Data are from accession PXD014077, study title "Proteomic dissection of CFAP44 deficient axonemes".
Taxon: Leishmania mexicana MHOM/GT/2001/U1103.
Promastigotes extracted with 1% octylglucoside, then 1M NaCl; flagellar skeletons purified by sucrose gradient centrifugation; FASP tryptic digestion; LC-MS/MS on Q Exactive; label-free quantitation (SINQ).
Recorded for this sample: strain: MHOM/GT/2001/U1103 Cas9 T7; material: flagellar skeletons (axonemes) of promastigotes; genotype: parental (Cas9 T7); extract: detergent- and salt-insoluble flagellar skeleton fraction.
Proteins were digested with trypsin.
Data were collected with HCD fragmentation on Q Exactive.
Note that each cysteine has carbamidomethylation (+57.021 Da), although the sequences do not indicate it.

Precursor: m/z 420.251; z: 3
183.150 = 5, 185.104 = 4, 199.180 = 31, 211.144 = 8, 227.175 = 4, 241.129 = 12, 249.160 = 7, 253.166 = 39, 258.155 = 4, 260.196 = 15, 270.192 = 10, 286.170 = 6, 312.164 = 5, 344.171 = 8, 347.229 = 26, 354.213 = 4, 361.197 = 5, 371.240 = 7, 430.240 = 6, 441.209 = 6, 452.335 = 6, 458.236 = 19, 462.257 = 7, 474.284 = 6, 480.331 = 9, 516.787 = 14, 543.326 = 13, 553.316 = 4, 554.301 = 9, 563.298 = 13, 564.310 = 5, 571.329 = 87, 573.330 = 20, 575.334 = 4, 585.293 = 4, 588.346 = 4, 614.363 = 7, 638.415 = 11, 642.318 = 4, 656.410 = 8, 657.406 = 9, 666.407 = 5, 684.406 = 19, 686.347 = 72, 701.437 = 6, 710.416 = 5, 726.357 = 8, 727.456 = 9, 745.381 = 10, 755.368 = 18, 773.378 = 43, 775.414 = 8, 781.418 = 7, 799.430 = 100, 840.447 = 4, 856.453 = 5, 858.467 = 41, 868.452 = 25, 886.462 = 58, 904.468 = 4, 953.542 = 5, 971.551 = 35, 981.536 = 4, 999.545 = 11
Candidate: ILTRAEIDSLK (near certain, 99%)
Mods: none
Formula: C55H99N15O18
Theoretical neutral mass: 1257.7293 Da
Intensity explained: 21%
Backbone bonds with an ion: 7 of 10
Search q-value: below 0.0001
From protein: Uncharacterized protein (LMXM_36_5340, E9ATW8)
Organism: Leishmania mexicana
Observed mass: 1257.731 Da
Residues the ladder does not order: T3-R4, A5-E6, L10-K11
Labelled peaks: 971.551 is a9 | 199.180 is a2 | 347.229 is y3 | 573.330 is y10(2+) | 684.406 is b6 | 260.196 is y2 | 516.787 is y9(2+) | 999.545 is b9 | 775.414 is y7 | 656.410 is a6 | 462.257 is y4 | 227.175 is b2 | 981.536 is b9-H2O | 575.334 is y5